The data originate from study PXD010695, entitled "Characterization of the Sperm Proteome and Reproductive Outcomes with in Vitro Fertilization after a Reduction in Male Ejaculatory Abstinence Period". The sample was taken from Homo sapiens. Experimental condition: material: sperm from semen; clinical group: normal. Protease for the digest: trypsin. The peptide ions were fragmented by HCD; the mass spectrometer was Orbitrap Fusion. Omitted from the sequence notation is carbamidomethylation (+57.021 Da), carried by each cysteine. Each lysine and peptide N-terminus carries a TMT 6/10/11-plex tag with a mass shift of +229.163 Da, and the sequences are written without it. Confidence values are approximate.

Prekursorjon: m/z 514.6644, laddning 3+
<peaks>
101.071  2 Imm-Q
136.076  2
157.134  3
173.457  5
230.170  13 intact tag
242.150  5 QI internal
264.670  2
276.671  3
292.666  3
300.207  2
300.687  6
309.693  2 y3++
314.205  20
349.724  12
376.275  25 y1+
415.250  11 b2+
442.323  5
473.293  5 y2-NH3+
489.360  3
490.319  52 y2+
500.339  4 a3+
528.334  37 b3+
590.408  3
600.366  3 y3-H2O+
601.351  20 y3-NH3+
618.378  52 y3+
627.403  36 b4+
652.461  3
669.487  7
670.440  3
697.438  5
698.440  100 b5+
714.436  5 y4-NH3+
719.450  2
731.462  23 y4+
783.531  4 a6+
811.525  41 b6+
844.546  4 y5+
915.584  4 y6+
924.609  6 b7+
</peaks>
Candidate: GQIVAILQNK (prob. 99%)
PTMs: only the fixed ones | Monoisotopic mass: 1540.9707 Da | Mass error: +0.5 ppm | Matched intensity: 84% | Protein match: Rho guanine nucleotide exchange factor 37 (ARHGEF37, A1IGU5) | Position in protein: 530-539 | Taxon: Homo sapiens | Neutral mass: 1540.971 Da